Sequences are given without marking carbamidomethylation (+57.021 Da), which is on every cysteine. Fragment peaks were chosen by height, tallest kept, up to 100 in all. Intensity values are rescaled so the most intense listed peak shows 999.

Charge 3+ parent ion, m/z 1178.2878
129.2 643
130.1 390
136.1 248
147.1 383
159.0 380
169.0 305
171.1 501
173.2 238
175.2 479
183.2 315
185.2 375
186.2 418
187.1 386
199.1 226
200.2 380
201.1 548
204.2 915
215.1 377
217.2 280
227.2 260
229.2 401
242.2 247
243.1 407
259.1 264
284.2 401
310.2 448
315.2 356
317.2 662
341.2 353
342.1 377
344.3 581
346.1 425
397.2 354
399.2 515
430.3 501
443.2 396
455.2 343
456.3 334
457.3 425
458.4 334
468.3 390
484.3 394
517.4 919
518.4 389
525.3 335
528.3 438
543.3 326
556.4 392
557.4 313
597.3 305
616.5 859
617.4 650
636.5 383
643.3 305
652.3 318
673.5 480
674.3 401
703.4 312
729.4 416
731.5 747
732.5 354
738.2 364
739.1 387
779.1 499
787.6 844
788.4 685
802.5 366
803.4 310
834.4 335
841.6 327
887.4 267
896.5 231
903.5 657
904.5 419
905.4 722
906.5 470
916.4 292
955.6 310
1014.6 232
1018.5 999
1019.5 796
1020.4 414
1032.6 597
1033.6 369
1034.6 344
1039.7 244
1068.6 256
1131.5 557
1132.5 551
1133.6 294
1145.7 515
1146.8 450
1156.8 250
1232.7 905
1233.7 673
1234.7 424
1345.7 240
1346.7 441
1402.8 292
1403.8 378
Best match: KAM(ox)LQDMAILTGGQVISEEVGLSLETADVSLLGK (85%); KAMLQDM(ox)AILTGGQVISEEVGLSLETADVSLLGK (15%)
The peaks do not settle the modification site.
Modified residues: oxidation on M3 | Monoisotopic mass: 3531.8416 Da | Intensity explained: 41% | Bond coverage: 21 of 33 | Measured neutral mass: 3531.842 Da | Residues the ladder does not order: K1-A2, M3-D6, T11-G13, Q14-V15, I16-V20, L22-S23
Peak annotations for the first candidate: 147.1 y1 +K; 204.2 y2 +G; 317.2 y3 +L; 430.3 y4 +L; 517.4 y5 +S; 616.5 y6 +V; 731.5 y7 +D; 802.5 y8 +A; 903.5 y9 +T; 1032.6 y10 +E; 1145.7 y11 +L; 1345.7 y13 +LS; 1402.8 y14 +G; 200.2 b2 +KA; 703.4 b6; 834.4 b7 +M; 905.4 b8 +A; 1018.5 b9 +I; 1131.5 b10 +L; 1346.7 b13 +TGG; 787.6 b15^2 +QV; 129.2 y1-18; 186.2 y2-18; 1014.6 y10-18; 887.4 b8-18 or b17^2; 1232.7 y12 or b11; 518.4 y5 M+1; 732.5 y7 M+1; 904.5 y9 M+1; 906.5 b8 M+1; 1019.5 b9 M+1; 1033.6 y10 M+1; 1146.8 y11 M+1

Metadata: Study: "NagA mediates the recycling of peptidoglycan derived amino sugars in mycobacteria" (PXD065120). Biological source: Mycolicibacterium smegmatis. Sample details: material: whole cells; medium: Middlebrook 7H9; time: mid-exponential phase (OD600 0.8); genotype: nagA deletion mutant. The peptides come from proteins digested with trypsin. MS instrument: Orbitrap Fusion. Fragments were measured at unit resolution, so match them within 0.5 m/z.